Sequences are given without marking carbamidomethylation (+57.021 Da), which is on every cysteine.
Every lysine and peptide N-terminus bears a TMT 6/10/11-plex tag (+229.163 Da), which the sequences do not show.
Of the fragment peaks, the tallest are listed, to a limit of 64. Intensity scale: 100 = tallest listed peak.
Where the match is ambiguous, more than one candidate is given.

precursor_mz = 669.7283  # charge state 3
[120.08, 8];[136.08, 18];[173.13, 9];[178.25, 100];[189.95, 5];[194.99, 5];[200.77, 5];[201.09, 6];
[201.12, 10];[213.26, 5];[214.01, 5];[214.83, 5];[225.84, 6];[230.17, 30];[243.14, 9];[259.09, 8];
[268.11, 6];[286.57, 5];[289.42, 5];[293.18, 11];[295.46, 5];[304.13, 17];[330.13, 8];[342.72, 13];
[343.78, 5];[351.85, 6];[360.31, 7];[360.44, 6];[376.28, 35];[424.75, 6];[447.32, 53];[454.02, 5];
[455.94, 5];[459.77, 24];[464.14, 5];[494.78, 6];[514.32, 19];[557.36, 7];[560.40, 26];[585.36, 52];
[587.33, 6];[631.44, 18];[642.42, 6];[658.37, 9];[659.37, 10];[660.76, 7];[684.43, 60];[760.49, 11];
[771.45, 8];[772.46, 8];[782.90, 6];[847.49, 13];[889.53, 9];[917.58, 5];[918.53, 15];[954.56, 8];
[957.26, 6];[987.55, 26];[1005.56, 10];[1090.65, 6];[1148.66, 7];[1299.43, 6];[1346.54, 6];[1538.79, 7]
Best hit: no confident match
Measured neutral mass: 2006.163 Da

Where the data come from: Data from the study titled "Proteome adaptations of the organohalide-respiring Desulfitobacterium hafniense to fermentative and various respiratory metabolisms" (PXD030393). The sample was prepared from Desulfitobacterium hafniense DCB-2. The enzyme used for digestion was trypsin. Acquisition: HCD on Orbitrap Fusion Lumos.